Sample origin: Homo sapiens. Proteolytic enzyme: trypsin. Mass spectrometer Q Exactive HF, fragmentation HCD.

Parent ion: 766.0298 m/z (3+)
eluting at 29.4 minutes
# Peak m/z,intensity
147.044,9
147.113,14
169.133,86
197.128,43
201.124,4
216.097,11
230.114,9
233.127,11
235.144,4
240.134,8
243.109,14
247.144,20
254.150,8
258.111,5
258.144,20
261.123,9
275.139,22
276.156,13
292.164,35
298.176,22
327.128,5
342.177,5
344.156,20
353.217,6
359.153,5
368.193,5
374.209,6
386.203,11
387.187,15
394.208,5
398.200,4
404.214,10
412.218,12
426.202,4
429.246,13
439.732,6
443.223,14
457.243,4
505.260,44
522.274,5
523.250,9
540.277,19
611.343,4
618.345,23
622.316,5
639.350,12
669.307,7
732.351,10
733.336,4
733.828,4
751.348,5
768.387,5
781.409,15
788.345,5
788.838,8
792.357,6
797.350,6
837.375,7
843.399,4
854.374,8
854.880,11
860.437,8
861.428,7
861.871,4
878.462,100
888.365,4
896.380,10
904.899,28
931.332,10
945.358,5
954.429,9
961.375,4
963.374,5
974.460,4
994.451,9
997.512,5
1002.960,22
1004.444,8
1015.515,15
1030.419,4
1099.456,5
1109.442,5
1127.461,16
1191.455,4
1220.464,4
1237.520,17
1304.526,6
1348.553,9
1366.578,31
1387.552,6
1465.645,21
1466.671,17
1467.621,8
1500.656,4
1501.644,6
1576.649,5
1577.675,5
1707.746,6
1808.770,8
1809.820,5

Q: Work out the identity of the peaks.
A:
- y(7), 878.462
- internal PV-CO, 169.133
- y(4), 505.260
- internal PV, 197.128
- b(2), 292.164
- y(10), 1366.578
- y(14) 2+, 904.899
- y(5), 618.345
- b(2)-NH3, 275.139
- internal PVT, 298.176
- y(16) 2+, 1002.960
- y(11), 1465.645
- y(2)-H2O, 258.144
- internal TNQ, 344.156
- internal PVTNQ, 540.277
- y(9), 1237.520
- y(3)-NH3, 387.187
- y(8), 1015.515
- y(6), 781.409
- internal VTNQ, 443.223
- internal NQ, 243.109
- y(1), 147.113
- y(2), 276.156
- internal PVTN, 412.218
- y(3)-H2O, 386.203
- internal PY-CO, 233.127
- internal TN, 216.097
- y(13) 2+ isotope, 854.880
- internal PYLTQE, 732.351
- y(14)-NH3 2+, 896.380
- y(3), 404.214
- y(16)-NH3 2+, 994.451
- internal PY, 261.123
- y(15) 2+, 954.429
- internal TQ, 230.114
- y(10)-H2O, 1348.553
- y(12)-NH3 2+, 788.838
- y(14), 1808.770
- y(13) 2+, 854.374
- y(7)-NH3, 861.428
- y(7) 2+, 439.732
- y(13), 1707.746
- internal PYL, 374.209
- y(12) 2+, 797.350
- internal NQV, 342.177
- internal TQE, 359.153
- y(8)-H2O, 997.512
- y(12)-H2O 2+, 788.345
- b(8)-NH3 2+, 457.243
- internal VT, 201.124

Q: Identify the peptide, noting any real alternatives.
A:
* YKPVTNQVEC[+119.0041]HPYLTQEK | 90%

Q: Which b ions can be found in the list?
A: b2.